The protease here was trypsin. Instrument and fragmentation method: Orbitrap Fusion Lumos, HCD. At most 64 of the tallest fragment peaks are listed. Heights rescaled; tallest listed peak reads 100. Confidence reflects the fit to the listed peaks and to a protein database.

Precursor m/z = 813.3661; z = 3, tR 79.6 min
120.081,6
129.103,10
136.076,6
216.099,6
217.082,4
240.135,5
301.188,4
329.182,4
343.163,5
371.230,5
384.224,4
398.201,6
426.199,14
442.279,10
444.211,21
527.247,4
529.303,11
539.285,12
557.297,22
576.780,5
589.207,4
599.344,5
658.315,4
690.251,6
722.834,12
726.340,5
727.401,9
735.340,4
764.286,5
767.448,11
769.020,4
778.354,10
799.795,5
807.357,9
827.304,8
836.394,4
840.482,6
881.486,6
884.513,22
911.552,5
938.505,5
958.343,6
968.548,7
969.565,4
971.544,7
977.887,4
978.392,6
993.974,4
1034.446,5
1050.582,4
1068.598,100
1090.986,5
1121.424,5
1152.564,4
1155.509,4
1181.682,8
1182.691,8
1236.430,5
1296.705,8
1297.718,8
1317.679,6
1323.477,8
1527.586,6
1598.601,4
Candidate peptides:
1. KELLDQLAGFSDYMHTHGC(+57.02)ES [0.99]
Calculated mass: 2437.0678 Da
Precursor error: +3.5 ppm
Order not shown by the fragments: G18-S21
Peak assignments: 589.207 y5, 690.251 y6, 827.304 y7, 958.343 y8, 1121.424 y9, 1236.430 y10, 1323.477 y11, 1527.586 y13, 764.286 y13++, 1598.601 y14, 799.795 y14++, 977.887 y17++, 1034.446 y18++, 1090.986 y19++, 1155.509 y20++, 371.230 b3, 599.344 b5, 727.401 b6, 840.482 b7, 968.548 b9, 1317.679 b12, 993.974 b17++, 217.082 y2-H2O, 240.135 b2-H2O, 807.357 precursor-H2O+++, 120.081 immonium F, 136.076 immonium Y, 978.392 y17++ isotope
Probably co-isolated: TGGLDLPSPPTDTLLK (2+, m/z 812.95): 216.099 b3, 329.182 b4, 444.211 b5, 557.297 b6, 884.513 y8, 971.544 y9, 1068.598 y10, 1181.682 y11, 1296.705 y12